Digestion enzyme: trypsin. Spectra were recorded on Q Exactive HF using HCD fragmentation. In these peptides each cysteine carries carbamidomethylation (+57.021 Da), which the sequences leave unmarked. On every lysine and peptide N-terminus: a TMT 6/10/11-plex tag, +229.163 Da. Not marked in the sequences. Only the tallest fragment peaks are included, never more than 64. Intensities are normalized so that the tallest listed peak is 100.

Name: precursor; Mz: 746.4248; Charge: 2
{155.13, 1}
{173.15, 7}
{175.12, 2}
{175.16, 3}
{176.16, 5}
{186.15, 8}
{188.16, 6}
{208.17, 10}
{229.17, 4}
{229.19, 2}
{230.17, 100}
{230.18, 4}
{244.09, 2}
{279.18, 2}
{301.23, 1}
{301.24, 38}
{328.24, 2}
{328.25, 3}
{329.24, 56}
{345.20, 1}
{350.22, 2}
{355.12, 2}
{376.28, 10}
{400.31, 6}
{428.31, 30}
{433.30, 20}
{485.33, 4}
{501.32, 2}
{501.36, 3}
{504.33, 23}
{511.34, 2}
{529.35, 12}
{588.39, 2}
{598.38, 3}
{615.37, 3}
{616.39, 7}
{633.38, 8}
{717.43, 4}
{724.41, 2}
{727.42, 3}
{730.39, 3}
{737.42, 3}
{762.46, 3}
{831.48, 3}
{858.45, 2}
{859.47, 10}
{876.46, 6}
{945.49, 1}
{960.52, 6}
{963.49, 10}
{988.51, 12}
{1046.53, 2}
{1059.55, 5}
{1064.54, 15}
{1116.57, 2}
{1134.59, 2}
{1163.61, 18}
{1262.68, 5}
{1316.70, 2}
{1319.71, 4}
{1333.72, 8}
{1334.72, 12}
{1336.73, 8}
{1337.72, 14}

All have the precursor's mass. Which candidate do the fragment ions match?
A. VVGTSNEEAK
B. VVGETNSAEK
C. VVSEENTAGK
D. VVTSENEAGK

The answer is D, VVTSENEAGK.

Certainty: 99%
Fragment matches:
  230.17 tag ion
  244.09 internal EN
  301.24 a1
  329.24 b1
  376.28 y1
  400.31 a2
  428.31 b2
  433.30 y2
  501.36 a3
  504.33 y3
  511.34 b3-H2O
  529.35 b3
  588.39 a4
  598.38 b4-H2O
  615.37 y4-H2O
  616.39 b4
  633.38 y4
  727.42 b5-H2O
  730.39 y5-NH3
  737.42 p-H2O^2
  831.48 a6
  858.45 y6-H2O
  859.47 b6
  876.46 y6
  945.49 y7-H2O
  960.52 a7
  963.49 y7
  988.51 b7
  1046.53 y8-H2O
  1059.55 b8
  1064.54 y8
  1116.57 b9
  1163.61 y9